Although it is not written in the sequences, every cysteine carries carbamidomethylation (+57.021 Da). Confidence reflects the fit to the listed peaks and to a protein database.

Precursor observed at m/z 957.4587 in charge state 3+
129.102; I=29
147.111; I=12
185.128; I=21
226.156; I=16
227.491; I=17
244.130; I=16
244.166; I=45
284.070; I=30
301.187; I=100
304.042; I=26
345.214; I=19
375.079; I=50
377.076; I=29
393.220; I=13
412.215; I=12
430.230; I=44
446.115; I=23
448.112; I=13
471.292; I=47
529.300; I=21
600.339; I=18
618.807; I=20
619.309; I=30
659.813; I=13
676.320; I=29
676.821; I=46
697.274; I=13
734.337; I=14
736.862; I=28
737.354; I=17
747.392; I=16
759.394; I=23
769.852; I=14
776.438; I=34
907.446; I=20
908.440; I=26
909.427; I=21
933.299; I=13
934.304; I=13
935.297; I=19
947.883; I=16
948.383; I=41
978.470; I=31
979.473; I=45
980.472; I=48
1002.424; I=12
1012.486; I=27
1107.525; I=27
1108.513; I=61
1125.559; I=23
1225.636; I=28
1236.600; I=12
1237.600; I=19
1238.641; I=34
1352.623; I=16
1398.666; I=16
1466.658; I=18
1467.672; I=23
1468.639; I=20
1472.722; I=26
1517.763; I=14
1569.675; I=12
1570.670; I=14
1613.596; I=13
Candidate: LAAAEQYHQILCPGPSQDDPAHPLNK
P(correct): 90%
Other candidates: nothing close
Molecular formula: C125H192N36O40S; Bond coverage: 9 of 25; Protein match: Protein-lysine N-trimethyltransferase SMYD5 (SMYD5, A1L522); Residues: 125-150; Observed mass: 2869.354 Da
Annotation: 129.102 [y1-H2O]; 147.111 [y1]; 185.128 [b2]; 244.130 [y2-NH3]; 471.292 [y4]; 659.813 [y12++]; 736.862 [y14++]; 776.438 [y7]; 1012.486 [b9]; 1125.559 [b10]; 1238.641 [b11]; 1398.666 [b12]; 1472.722 [y14]

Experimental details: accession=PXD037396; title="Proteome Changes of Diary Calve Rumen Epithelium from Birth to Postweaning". The sample under study is from Bos taurus. The study follows how the rumen epithelium of dairy calves changes in protein make-up from birth to after weaning. Male Holstein calves were sampled at day 0, 30, 60 and 90 of age, five per age. Their rumen epithelium was profiled by label-free shotgun proteomics. The proteins were cleaved with trypsin. Run on Q Exactive HF, fragmented with HCD.